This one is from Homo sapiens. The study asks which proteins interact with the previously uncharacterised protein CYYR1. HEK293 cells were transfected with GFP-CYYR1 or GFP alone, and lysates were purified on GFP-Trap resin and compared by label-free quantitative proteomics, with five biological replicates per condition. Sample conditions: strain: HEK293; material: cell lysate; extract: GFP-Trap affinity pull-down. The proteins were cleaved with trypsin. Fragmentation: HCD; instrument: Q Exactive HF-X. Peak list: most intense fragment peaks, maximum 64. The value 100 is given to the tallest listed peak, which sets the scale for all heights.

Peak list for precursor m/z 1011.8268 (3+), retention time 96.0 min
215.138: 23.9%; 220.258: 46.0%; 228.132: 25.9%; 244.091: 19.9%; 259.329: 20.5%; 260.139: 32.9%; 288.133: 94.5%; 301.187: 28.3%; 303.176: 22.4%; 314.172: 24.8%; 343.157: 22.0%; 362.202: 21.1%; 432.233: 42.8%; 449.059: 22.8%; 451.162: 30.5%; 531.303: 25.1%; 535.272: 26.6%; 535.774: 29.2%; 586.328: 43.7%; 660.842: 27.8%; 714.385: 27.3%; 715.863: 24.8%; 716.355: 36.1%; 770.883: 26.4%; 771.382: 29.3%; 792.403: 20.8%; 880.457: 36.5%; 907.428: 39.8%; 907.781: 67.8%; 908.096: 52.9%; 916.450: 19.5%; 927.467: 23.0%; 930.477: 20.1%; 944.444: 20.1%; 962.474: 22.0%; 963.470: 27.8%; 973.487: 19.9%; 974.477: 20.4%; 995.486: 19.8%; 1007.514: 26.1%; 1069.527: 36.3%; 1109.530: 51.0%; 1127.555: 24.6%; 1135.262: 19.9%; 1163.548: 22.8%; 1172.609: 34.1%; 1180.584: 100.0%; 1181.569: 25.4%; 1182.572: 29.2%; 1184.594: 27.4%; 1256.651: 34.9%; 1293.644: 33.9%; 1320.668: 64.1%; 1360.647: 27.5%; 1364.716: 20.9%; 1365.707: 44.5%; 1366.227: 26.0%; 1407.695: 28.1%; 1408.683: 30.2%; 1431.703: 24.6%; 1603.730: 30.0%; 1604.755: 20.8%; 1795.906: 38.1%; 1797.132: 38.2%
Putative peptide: LAEPTEKEYDWLQHLANDGYMLLAGR
How sure: 0.90
Modifications: none
Calculated monoisotopic mass: 3032.4702 Da
Error: -3.8 ppm
Residues whose order the peaks leave open: L1-E3, P4-Q13, G19-L23, A24-R26
Ions assigned: y3 at 303.176 | b3 at 314.172 | y8-17^2 at 432.233 | y13^2 at 715.863 | y14-18^2 at 770.883 | y14-17^2 at 771.382 | y8 at 880.457 | b15^2 at 927.467 | y9 at 995.486 | y10 at 1109.530 | y11-17 at 1163.548 | y11 at 1180.584 | y12 at 1293.644 | y23^2 at 1360.647 | b13 at 1603.730